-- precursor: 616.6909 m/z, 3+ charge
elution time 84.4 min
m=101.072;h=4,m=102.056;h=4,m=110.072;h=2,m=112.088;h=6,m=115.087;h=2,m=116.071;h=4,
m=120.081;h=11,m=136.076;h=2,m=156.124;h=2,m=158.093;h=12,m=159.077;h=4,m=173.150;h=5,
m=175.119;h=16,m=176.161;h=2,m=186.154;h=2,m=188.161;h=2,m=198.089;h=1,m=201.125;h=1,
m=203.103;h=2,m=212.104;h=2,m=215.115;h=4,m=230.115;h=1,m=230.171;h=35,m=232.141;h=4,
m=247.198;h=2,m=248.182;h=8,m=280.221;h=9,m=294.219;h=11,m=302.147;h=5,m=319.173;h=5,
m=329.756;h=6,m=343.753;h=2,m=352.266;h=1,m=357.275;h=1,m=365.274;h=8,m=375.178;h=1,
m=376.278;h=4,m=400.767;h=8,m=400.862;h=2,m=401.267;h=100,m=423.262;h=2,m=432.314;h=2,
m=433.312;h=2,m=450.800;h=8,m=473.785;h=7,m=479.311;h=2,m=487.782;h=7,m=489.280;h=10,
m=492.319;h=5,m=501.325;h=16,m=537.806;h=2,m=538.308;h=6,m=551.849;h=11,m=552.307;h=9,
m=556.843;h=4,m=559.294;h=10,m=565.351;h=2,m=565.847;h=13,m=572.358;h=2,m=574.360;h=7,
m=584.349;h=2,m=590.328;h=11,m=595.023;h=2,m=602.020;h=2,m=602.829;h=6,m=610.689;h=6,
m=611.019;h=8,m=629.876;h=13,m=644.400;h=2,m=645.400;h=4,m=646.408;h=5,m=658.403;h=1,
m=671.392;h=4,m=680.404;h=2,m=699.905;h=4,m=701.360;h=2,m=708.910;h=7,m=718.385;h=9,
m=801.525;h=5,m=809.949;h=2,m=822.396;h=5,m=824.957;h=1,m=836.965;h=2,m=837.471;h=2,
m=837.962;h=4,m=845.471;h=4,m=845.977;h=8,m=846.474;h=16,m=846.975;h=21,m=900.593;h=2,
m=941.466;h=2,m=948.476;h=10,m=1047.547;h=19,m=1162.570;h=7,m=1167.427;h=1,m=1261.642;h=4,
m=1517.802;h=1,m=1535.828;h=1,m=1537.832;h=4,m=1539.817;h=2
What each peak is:
101.072	immonium Q
102.056	immonium E
112.088	immonium R-17
158.093	y(1)-17
159.077	int TG
175.119	y(1)
201.125	int VT
212.104	int QT-18
215.115	y(2)-17
230.115	int QT
230.171	tag ion
232.141	y(2)
294.219	b(1)^2
302.147	y(3)-17
319.173	y(3)
343.753	b(2)^2
401.267	b(3)^2
450.800	b(4)^2
489.280	y(5)
492.319	b(5)-18^2
501.325	b(5)^2
556.843	b(6)-18^2
565.847	b(6)^2
590.328	y(6)
610.689	prec-18^3
611.019	prec-17^3
629.876	b(7)^2
671.392	b(8)-18^2
680.404	b(8)^2
699.905	b(9)-18^2
701.360	y(7)-17
708.910	b(9)^2
718.385	y(7)
801.525	b(3)
900.593	b(4)
948.476	y(9)
1047.547	y(10)
1162.570	y(11)
1261.642	y(12)
Rank 1: (+229.16)-K(+229.16)VDVTEQTGLSGR
Conf.: confident
Modified residues: a TMT 6/10/11-plex tag on the N-terminus and a TMT 6/10/11-plex tag on K1; Chemical formula: C73[13C]8H140N20[15N]2O26; Theoretical neutral mass: 1847.0518 Da; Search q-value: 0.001; Organism: Mus musculus; Cleavage: one end was not made by the enzyme; Order taken from the database: none

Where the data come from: Biological source: Mus musculus. Protease used: trypsin. The instrument used was Q Exactive HF.